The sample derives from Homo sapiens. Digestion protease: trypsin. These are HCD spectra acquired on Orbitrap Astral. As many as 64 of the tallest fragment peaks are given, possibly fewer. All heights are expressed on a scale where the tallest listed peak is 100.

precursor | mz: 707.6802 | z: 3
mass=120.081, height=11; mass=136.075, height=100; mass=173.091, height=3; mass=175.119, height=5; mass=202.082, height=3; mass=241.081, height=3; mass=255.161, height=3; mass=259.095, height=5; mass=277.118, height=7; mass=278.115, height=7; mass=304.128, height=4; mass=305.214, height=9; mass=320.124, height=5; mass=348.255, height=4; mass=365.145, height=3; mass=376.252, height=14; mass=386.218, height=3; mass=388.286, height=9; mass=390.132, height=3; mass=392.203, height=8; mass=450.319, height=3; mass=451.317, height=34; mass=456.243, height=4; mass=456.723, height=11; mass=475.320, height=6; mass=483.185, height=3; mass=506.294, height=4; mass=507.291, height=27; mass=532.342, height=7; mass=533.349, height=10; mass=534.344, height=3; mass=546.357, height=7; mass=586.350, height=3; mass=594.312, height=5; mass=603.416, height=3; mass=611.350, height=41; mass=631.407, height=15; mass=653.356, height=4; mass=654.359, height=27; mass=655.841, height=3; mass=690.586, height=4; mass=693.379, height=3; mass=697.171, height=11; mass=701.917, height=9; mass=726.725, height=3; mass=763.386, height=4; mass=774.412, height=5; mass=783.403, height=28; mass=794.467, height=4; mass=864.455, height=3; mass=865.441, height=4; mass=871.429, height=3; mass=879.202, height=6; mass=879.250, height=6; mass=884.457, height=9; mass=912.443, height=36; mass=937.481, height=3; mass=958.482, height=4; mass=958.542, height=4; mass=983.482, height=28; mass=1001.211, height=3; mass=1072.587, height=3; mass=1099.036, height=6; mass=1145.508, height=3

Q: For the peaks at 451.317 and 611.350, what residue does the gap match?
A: Between the peaks lies a gap of 160.033, matching cysteine (C) with carbamidomethylation, for which the residue mass is 160.031.

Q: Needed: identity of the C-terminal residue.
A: Lysine (K).

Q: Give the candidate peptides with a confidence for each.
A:
- (tmtpro)-AMFEEAYSNYC(cam)K(tmtpro) - 0.99

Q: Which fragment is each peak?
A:
y1	451.317
y2	611.350
y3	774.412
b1	376.252
b2	507.291
b3	654.359
b4	783.403
b5	912.443
b6	983.482
y4-NH3	871.429
a1	348.255
int SN	202.082
int FE	277.118
int NY	278.115
int YSN	365.145
imm(F)	120.081
imm(Y)	136.075
tag ion	305.214

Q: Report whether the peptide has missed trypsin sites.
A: No, none.

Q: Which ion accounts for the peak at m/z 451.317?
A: m/z 451.317, ion y1, the last residue (K), charge 1+.

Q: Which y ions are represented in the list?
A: y1, y2 and y3.